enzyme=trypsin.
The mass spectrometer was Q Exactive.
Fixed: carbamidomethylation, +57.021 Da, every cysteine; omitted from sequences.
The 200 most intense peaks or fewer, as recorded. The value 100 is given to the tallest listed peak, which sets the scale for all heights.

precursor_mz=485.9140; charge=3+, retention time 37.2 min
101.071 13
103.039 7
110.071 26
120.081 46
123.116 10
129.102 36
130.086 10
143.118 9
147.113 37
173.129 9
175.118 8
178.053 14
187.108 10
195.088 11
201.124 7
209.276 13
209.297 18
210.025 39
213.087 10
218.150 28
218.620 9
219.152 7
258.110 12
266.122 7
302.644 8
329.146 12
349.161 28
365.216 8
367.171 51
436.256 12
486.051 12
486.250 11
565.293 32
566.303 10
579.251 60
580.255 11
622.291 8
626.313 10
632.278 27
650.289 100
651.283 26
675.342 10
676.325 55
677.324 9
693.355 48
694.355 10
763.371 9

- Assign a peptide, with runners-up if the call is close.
  HGATPDALQEAFAK, 99%

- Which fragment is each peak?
  y1 at 147.113, y2 at 218.150, y3 at 365.216, y4 at 436.256, y5 at 565.293, y6 at 693.355, b2 at 195.088, b3 at 266.122, b4 at 367.171, b6 at 579.251, b7 at 650.289, b8 at 763.371, y1-H2O at 129.102, y1-NH3 at 130.086, y2-NH3 at 201.124, y6-H2O at 675.342, y6-NH3 at 676.325, b4-H2O at 349.161, b7-H2O at 632.278, a7 at 622.291, int(PD) at 213.087, int(QE) at 258.110, int(QEA) at 329.146, immonium Q at 101.071, immonium H at 110.071, immonium F at 120.081, y2 isotope at 219.152, b6 isotope at 580.255, y6-NH3 isotope at 677.324, y6 isotope at 694.355

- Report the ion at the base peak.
  The ion b7 gives the peak at m/z 650.289; it corresponds to the first 7 residues (HGATPDA), charge 1+.

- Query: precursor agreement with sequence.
  We calculate m/z 485.9124, so the error is +3.3 ppm.

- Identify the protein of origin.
  Chaperone protein ClpB (clpB, A0A9R0P8C6), residues 130 to 143.